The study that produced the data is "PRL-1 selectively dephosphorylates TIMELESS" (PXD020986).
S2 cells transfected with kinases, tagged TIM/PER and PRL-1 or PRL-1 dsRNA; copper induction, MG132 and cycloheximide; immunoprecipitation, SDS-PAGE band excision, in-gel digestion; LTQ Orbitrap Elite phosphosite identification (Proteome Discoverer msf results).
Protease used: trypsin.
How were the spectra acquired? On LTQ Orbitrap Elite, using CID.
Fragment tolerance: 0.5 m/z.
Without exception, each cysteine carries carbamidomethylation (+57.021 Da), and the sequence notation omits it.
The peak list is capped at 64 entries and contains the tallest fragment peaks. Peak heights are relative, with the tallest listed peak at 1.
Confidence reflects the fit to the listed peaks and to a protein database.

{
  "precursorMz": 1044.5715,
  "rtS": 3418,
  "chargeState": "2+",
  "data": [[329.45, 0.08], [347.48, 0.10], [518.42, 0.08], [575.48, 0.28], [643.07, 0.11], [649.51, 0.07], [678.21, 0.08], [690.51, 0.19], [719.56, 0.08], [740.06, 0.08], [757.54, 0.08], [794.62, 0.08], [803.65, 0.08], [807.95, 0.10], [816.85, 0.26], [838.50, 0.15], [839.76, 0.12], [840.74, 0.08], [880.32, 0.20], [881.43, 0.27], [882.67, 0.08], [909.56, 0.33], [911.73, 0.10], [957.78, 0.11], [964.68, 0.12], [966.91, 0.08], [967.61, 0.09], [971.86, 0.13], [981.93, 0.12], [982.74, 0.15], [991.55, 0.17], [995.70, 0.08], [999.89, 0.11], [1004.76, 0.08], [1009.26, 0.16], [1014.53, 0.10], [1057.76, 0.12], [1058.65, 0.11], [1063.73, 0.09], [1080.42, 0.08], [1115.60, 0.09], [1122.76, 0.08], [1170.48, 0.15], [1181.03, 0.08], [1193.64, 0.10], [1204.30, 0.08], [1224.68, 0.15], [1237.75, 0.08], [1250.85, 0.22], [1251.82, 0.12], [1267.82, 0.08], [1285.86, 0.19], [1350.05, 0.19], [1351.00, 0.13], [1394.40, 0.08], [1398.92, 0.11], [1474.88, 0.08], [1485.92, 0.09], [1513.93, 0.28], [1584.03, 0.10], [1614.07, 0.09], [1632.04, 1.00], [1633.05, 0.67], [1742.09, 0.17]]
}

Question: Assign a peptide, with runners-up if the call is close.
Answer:
1. GTIGKPGQVGINYLDLDLSK: secure

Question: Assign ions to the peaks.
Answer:
mz,ion
347.48,y3
575.48,y5
690.51,y6
803.65,y7
1250.85,y11
1632.04,y15
816.85,y15²⁺
838.50,b9
1122.76,b12
1285.86,b13
1398.92,b14
1513.93,b15
757.54,b15²⁺
1742.09,b17
971.86,b19²⁺
1063.73,y9-NH3
1267.82,b13-H2O
1485.92,a15
1251.82,y11 isotope
1633.05,y15 isotope